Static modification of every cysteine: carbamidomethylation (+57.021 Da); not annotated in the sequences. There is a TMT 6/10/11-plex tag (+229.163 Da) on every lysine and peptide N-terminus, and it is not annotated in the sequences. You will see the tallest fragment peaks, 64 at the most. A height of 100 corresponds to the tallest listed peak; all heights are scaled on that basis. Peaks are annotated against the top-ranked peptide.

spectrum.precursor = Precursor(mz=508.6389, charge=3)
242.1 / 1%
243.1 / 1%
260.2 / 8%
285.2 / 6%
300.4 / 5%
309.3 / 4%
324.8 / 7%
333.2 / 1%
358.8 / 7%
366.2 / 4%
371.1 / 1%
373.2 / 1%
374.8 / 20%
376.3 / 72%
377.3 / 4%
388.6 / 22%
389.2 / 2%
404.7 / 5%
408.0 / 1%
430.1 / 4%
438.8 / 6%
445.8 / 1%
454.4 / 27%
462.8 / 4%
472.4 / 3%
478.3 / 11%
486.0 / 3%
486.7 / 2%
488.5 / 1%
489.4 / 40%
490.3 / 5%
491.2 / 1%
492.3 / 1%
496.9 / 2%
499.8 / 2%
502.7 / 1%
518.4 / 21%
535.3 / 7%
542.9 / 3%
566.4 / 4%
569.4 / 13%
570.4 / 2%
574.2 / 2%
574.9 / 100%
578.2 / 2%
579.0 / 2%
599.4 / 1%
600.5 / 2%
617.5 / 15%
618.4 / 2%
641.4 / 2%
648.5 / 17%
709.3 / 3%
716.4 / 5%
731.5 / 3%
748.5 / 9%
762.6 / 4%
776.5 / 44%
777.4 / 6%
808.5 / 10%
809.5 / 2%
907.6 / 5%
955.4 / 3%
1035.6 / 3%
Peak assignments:
m/z 309.3: y3^2
m/z 324.8: b4^2
m/z 374.8: y4^2
m/z 376.3: y1
m/z 388.6: b5^2
m/z 438.8: y5^2
m/z 454.4: b6^2
m/z 472.4: y2-NH3
m/z 489.4: y2
m/z 490.3: y2 13C
m/z 518.4: b7^2
m/z 535.3: b3
m/z 617.5: y3
m/z 618.4: y3 13C
m/z 648.5: b4
m/z 731.5: y4-NH3
m/z 748.5: y4
m/z 776.5: b5
m/z 777.4: b5 13C
m/z 907.6: b6
m/z 1035.6: b7
Proposed sequence: FSAIQMQLK - near certain
Mods: only the fixed ones
Chemical formula: C64[13C]8H120N14[15N]2O17S
Precursor error: +0.1 ppm
Bond coverage: 6 of 8
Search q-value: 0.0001

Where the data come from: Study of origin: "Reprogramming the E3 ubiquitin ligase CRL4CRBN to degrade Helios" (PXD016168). Source species: Homo sapiens. Conditions of this sample: run type: fraction series; strain: Jurkat; material: cells; health: T-cell acute lymphoblastic leukemia cell line; time: 4 hours; tmt channels: vehicle (DMSO) x3, ALV1 1 µM, ALV2 1 µM; fraction: 14. Digestion of the proteins employed trypsin. Mass spectrometer Orbitrap Fusion Lumos, fragmentation CID. Fragment m/z values are accurate only to about 0.5.